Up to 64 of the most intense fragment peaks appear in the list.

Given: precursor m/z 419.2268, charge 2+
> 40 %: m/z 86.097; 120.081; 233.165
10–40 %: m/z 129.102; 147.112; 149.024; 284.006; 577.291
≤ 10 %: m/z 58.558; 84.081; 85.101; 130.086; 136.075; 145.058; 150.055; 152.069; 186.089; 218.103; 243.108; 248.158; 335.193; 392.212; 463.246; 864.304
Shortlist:
1. FINAGSTK	very high, 99%
Mods: none
Formula: C37H60N10O12
Theoretical neutral mass: 836.4392 Da
Error: -0.2 ppm
Share of listed intensity explained: 77%
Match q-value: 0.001
Source protein: Cysteine desulfurase (sufS, A0A0H2ZPW5)
Observed mass: 836.439 Da
Assignments:
mz,ion
147.112,y_1
248.158,y_2
335.193,y_3
392.212,y_4
463.246,y_5
577.291,y_6
129.102,y_1-H2O
130.086,y_1-NH3
233.165,a_2
243.108,int NAG
84.081,K-NH3 immonium
86.097,L/I immonium
120.081,F immonium

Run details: Species listed for the study: Streptococcus pneumoniae TIGR4 and Streptococcus pneumoniae D39. Enzymatic digestion was performed using trypsin. Source instrument: Q Exactive HF.